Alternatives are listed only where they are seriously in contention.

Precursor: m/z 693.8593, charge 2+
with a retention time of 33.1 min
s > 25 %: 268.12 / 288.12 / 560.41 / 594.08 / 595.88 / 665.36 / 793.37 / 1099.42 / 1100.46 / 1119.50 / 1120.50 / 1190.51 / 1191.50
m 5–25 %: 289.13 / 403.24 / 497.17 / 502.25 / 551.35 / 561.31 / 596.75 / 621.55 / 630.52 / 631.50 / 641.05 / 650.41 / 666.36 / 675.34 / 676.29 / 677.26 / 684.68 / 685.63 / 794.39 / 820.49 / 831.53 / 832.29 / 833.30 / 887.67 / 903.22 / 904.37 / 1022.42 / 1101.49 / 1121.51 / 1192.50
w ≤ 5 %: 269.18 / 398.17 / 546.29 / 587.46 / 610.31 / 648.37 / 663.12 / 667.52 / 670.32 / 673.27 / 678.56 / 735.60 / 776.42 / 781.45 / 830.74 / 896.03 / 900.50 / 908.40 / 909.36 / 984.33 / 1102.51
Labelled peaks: 288.12 -> y2 | 403.24 -> y3 | 502.25 -> y4 | 665.36 -> y5 | 793.37 -> y6 | 908.40 -> y7 | 1022.42 -> y8 | 1119.50 -> y9 | 560.41 -> y9++ | 1190.51 -> y10 | 595.88 -> y10++ | 268.12 -> b3 | 984.33 -> b9 | 1099.42 -> b10 | 648.37 -> y5-NH3 | 776.42 -> y6-NH3 | 684.68 -> parent-H2O++ | 666.36 -> y5 M+1 | 794.39 -> y6 M+1 | 1100.46 -> b10 M+1 | 1120.50 -> y9 M+1 | 1191.50 -> y10 M+1
Top hit: PVAPNDQYVDLR, 0.99
PTMs: none
Calculated mass: 1385.6939 Da
Mass error: +7.3 ppm
Bonds covered: 9 of 11
Protein: Glutamine synthetase (glnA1, P9WN39)
Residues the ladder does not order: P1-V2, L11-R12

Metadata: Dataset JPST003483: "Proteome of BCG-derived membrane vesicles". Sample organism: Mycobacterium tuberculosis variant bovis BCG. The proteomes of membrane vesicles (extracellular vesicles) from Mycobacterium bovis BCG were compared between two culture conditions: static culture in Sauton's medium, used for vaccine production, and planktonic culture in Mueller-Hinton II broth. Two samples came from each condition. Recorded for this sample: strain: BCG; material: membrane vesicles; extract: SDS-PAGE in-gel tryptic digest. The digestion used trypsin. Instrument used: LTQ Orbitrap Velos Pro. Fragment masses are of low resolution, good to about 0.5 m/z.